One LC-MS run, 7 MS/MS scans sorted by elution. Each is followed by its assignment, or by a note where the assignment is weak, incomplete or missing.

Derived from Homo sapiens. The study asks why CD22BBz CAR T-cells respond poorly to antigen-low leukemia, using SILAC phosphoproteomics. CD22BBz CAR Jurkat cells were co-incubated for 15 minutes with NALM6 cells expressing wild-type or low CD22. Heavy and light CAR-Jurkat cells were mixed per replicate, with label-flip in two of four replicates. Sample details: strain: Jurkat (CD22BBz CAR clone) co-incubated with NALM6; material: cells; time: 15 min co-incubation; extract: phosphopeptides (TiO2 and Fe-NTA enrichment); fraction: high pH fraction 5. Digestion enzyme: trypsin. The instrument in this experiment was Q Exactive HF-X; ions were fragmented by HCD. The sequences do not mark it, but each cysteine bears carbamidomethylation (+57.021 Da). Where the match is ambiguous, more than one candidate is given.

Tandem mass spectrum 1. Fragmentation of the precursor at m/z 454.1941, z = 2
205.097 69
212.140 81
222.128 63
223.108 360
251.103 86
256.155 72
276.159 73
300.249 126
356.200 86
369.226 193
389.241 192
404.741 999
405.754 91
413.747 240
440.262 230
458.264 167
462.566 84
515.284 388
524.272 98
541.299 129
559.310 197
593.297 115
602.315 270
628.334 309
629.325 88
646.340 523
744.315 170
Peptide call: YSTS(ph)LEK
Assignment confidence: 0.95
Calculated monoisotopic mass: 906.3736 Da | From protein: Spliceosome associated factor 3, U4/U6 recycling protein (SART3, Q15020) | Position in protein: 794-800
Peak annotations:
646.340,y6-H3PO4
223.108,a2
559.310,y5-H3PO4
389.241,y3
744.315,y6
458.264,y4-H3PO4
251.103,b2
276.159,y2

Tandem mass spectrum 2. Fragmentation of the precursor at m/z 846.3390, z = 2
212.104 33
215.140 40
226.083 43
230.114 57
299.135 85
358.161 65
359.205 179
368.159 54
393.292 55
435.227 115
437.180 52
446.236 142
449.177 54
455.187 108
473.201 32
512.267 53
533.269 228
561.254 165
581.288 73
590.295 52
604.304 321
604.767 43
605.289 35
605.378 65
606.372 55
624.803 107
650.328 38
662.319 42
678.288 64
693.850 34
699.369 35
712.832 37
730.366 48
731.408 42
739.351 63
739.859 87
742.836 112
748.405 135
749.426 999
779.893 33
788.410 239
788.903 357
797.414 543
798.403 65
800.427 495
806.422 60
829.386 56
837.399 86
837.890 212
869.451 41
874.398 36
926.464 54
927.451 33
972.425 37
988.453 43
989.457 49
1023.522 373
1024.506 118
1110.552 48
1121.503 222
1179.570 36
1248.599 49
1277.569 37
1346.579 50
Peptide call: AASS(ph)SSPGS(ph)PVASSPSR
Assignment confidence: 0.55
Could also be: AASSS(ph)SPGS(ph)PVASSPSR, 0.40
Positional isomers that this scan does not fully resolve.
From protein: Golgi-specific brefeldin A-resistance guanine nucleotide exchange factor 1 (GBF1, Q92538) | Position in protein: 1777-1793
Peak annotations, taking the likeliest candidate:
800.427,y8
1023.522,y11-H3PO4
604.304,y6
533.269,y5
1121.503,y11
359.205,y3
561.254,y11(2+)
446.236,y4
435.227,y9-H3PO4(2+)
299.135,b4-H3PO4
230.114,b3
926.464,y10-H3PO4
512.267,y11-H3PO4(2+)
1110.552,y12-H3PO4
604.767,y12(2+)
869.451,y9-H3PO4
212.104,b3-H2O
473.201,b6-H3PO4

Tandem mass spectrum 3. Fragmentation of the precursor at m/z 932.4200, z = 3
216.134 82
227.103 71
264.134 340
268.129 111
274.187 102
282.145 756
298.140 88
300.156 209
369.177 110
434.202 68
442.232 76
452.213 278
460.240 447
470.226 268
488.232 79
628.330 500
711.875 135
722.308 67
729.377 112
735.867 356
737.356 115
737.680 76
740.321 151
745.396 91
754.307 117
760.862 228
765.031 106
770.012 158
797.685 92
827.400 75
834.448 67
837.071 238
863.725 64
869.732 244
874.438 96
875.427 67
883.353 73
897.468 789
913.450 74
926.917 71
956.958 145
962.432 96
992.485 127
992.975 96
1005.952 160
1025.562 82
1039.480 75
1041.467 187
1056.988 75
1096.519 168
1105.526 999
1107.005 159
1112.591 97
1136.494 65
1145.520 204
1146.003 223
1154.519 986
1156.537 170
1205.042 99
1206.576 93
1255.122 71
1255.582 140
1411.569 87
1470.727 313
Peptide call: TSPTTPEASATNS(ph)PCTSKPATPAPSEK
Assignment confidence: 0.95
Calculated monoisotopic mass: 2794.2368 Da | From protein: Chromodomain-helicase-DNA-binding protein 3 (CHD3, Q12873) | Position in protein: 1537-1563
Peak annotations:
1105.526,y22-H3PO4(2+)
1154.519,y22(2+)
897.468,y9
282.145,int(PTT-H2O)
628.330,y6
460.240,y4
735.867,y14(2+)
1470.727,y14
470.226,b5-H2O
869.732,y25(3+)
1146.003,y22-NH3(2+)
300.156,int(PTT)
1145.520,y22-H2O(2+)
1041.467,y20(2+)
1005.952,y19(2+)
956.958,y19-H3PO4(2+)
992.485,y20-H3PO4(2+)
729.377,y7
268.129,b3-H2O
369.177,b4-H2O
1205.042,y23(2+)
1112.591,y11
962.432,y18(2+)
1206.576,y24-H3PO4(2+)
298.140,int(PEA)
216.134,int(SK)
1025.562,y10
488.232,b5
442.232,y4-H2O
827.400,y16-H3PO4(2+)
1056.988,y21-H3PO4(2+)
913.450,y18-H3PO4(2+)
227.103,int(PE)
926.917,y17(2+)

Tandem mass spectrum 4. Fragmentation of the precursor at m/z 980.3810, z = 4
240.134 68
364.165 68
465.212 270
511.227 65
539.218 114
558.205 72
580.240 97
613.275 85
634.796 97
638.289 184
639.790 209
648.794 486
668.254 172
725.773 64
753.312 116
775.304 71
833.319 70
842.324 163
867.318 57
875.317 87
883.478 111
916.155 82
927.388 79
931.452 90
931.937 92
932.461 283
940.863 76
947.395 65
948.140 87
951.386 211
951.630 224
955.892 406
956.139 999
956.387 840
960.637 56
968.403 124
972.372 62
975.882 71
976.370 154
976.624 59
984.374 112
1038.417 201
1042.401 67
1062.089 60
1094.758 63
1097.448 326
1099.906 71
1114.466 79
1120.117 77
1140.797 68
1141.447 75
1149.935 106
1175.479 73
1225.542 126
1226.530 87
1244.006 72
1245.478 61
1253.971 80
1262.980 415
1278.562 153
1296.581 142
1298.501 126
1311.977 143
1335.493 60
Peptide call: GSQEHVDSQEKAPETDDSFS(ph)DVDCHSNQEDTGCK
Assignment confidence: 0.90
Could also be: GSQEHVDSQEKAPETDDS(ph)FSDVDCHSNQEDTGCK, 0.05
Positional isomers that this scan does not fully resolve.
Calculated monoisotopic mass: 3917.4902 Da | From protein: Protein PMS2CL (PMS2CL, Q68D20) | Position in protein: 142-175
Peak annotations, taking the likeliest candidate:
956.139,prec-H3PO4(4+) 13C
956.387,prec-H3PO4(4+) 13C2
648.794,b12(2+)
1262.980,y22-H3PO4(2+)
955.892,prec-H3PO4(4+)
1097.448,b10
465.212,y4
951.386,y8
639.790,b12-H2O(2+)
1038.417,y9
638.289,b6
668.254,y11(2+)
1278.562,b12-H2O
1311.977,y22(2+)
1296.581,b12
1225.542,b11
1298.501,y23-H3PO4(2+)
968.403,b9
753.312,b7
539.218,b5
984.374,y25(3+)
1149.935,y20-H3PO4(2+)
580.240,y5
613.275,b11(2+)
927.388,b17(2+)
940.863,y16-H3PO4(2+)
1175.479,y10
558.205,int(PETDD)
975.882,prec-H2O(4+)
775.304,y13(2+)
364.165,y3
511.227,a5
725.773,y12(2+)
1335.493,y11
867.318,y15-H3PO4(2+)

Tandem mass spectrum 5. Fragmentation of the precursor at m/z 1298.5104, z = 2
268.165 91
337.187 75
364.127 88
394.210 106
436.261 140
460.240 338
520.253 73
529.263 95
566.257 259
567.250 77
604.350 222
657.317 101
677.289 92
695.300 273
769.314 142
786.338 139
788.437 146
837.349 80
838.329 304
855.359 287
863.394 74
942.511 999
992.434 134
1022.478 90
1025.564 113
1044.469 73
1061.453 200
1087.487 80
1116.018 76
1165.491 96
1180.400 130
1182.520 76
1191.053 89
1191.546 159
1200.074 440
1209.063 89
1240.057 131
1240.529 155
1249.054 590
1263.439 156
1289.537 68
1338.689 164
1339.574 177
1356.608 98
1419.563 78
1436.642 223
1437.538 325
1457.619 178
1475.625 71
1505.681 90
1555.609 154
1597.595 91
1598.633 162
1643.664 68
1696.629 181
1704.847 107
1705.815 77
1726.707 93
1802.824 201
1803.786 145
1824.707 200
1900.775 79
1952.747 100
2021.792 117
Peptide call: QGADREES(ph)PM(ox)TGVCVQQS(ph)PVASS
Assignment confidence: 0.85
Could also be: none of these, 0.15
Calculated monoisotopic mass: 2595.0020 Da | From protein: Dual specificity tyrosine-phosphorylation-regulated kinase 1A (DYRK1A, Q13627) | Position in protein: 741-763
Peak annotations:
460.240,y5
1437.538,b13-NH3
855.359,b8-H3PO4
1824.707,b16-NH3
1696.629,b15-NH3
769.314,b7-NH3
786.338,b7
1180.400,b10-NH3
657.317,y7-H3PO4
1952.747,b17-NH3
1356.608,b13-H3PO4
529.263,y6-H3PO4
268.165,int(PVA)
1597.595,b14-NH3
364.127,int(S(ph)PV)
1044.469,y10-H3PO4
1643.664,y15

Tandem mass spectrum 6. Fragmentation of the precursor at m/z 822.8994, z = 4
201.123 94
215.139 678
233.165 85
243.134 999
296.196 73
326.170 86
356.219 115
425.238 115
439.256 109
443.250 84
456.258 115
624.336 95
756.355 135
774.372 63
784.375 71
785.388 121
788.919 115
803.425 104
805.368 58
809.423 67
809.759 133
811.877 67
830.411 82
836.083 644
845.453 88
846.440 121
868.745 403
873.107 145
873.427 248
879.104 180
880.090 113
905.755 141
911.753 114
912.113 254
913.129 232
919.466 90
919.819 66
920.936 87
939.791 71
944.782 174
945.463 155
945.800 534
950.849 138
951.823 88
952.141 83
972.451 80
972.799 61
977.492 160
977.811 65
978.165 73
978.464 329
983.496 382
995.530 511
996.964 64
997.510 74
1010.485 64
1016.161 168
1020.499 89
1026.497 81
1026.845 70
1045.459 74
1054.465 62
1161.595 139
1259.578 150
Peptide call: IEITVEPSQRPGTAINRS(ph)PS(ph)PISNQPSPR
Assignment confidence: 0.45
Could also be: IEITVEPS(ph)QRPGTAINRSPS(ph)PISNQPSPR, 0.15; IEIT(ph)VEPSQRPGTAINRSPS(ph)PISNQPSPR, 0.15; IEITVEPSQRPGT(ph)AINRSPS(ph)PISNQPSPR, 0.05; none of these, 0.20
Positional isomers that this scan does not fully resolve.
From protein: TGF-beta-activated kinase 1 and MAP3K7-binding protein 3 (TAB3, Q8N5C8) | Position in protein: 366-394
Peak annotations, taking the likeliest candidate:
243.134,b2
215.139,a2
995.530,y9
868.745,y23(3+)
978.464,y26(3+)
944.782,y25(3+)
1016.161,y27(3+)
1259.578,y11
1161.595,y11-H3PO4
785.388,y7
456.258,y4
356.219,b3
911.753,y24(3+)
439.256,b4-H2O
201.123,int(TV)
845.453,b16-NH3(2+)
326.170,int(VEP)
443.250,int(EITV)

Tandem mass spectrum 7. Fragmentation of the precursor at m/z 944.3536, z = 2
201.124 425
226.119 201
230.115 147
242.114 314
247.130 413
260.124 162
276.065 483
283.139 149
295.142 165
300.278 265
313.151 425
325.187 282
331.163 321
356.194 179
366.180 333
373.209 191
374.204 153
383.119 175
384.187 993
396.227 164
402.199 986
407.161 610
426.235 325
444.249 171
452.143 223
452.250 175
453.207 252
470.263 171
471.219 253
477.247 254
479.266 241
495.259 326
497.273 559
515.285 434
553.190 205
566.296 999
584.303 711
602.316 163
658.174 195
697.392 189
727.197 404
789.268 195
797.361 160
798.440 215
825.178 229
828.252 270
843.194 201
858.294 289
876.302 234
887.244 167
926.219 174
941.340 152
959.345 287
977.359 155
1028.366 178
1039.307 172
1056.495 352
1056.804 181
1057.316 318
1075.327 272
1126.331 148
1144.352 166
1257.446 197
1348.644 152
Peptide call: AATSAISITSS(ph)DS(ph)ECDI
Assignment confidence: 0.35
Could also be: AATSAISITS(ph)SDS(ph)ECDI, 0.20; AATSAISIT(ph)SSDS(ph)ECDI, 0.15; AATSAISITS(ph)S(ph)DSECDI, 0.10; none of these, 0.20
Positional isomers that this scan does not fully resolve.
Peak annotations, taking the likeliest candidate:
384.187,b5-H2O
402.199,b5
584.303,b7-H2O
407.161,y3
497.273,b6-H2O
515.285,b6
313.151,b4-H2O
247.130,y2
331.163,b4
242.114,int(ATS-H2O)
1075.327,y9-H3PO4
798.440,b9-H2O
226.119,b3-H2O
373.209,int(TSAI)
697.392,b8-H2O
887.244,y7-H3PO4
602.316,b7
260.124,int(ATS)
374.204,a5